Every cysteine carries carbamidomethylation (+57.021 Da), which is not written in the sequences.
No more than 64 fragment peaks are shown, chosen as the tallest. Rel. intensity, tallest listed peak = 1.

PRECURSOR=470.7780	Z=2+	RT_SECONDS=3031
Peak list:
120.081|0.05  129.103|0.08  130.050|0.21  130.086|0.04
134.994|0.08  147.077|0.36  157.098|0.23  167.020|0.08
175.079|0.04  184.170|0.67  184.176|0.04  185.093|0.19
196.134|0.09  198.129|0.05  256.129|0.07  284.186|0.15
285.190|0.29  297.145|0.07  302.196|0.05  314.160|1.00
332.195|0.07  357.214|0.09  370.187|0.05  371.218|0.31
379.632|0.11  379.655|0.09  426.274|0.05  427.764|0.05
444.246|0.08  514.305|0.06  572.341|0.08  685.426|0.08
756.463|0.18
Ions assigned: y1 +Q (147.077), y3 +PL (357.214), y4 +S (444.246), y5 +K (572.341), y6 +L (685.426), y7 +A (756.463), b2 +SP (185.093), b3 +A (256.129), y1-NH3 (130.050), b7-H2O^2 (332.195), a2 (157.098), int LKSP (426.274)
Ranked matches:
  SPALKSPLQ 0.99
Formula: C42H73N11O13 | Intensity explained: 33% | Backbone bonds with an ion: 6 of 8 | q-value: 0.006 | Source protein: Thyroid hormone receptor-associated protein 3 (THRAP3, Q9Y2W1) | Organism: Homo sapiens | Precursor neutral mass: 939.541 Da | Peptide ends: one end was not made by the enzyme | Residues whose order the peaks leave open: S1-P2, P7-L8

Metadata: The biological material was derived from Homo sapiens. Immunoprecipitation-mass spectrometry was used to identify proteins that interact with the dynein light intermediate chain LIC1 (DYNC1LI1) in non-small-cell lung cancer cell lines. V5-tagged LIC1 was pulled down from HCC827 and NCI-H1975 cells and compared with IgG control pull-downs. Sample conditions: strain: NCI-H1975; material: cell lysate immunoprecipitate; extract: anti-V5 immunoprecipitation, in-gel digest. Peptides were generated by digestion with trypsin. Fragmentation mode: HCD.